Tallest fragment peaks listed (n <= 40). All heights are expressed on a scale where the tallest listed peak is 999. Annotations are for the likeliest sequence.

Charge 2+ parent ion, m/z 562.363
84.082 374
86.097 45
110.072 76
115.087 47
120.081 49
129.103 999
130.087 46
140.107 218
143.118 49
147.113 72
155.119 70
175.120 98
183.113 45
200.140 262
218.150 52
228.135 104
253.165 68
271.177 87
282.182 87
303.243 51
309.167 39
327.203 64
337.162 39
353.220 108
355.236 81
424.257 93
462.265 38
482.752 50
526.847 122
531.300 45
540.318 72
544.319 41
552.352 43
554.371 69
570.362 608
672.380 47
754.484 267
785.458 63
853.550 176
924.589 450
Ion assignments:
- 129.103: y1-H2O+
- 570.362: y5+
- 924.589: y8+
- 84.082: imm. K-NH3
- 754.484: y6+
- 200.140: b2+
- 853.550: y7+
- 526.847: y9++
- 353.220: b4-NH3+
- 424.257: int PK(prop)AA
- 271.177: b3+
- 282.182: int K(prop)P
- 355.236: int AVK(prop)
- 147.113: y1+
- 554.371: b5+
- 253.165: b3-H2O+
- 327.203: int K(prop)AA
- 218.150: y2+
- 130.087: y1-NH3+
- 183.113: b2-NH3+
Assignment: AKAVK(prop)PK(prop)AAK (0.90)
Modified residues: propionylation on K5 and propionylation on K7; Theoretical neutral mass: 1122.7125 Da; Measured neutral mass: 1122.711 Da; Order not shown by the fragments: P6-A8

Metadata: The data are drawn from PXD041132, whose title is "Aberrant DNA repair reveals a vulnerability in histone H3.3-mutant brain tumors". Taxonomy: Homo sapiens. Digestion of the proteins employed trypsin. Spectra from Q Exactive HF, fragmentation method HCD.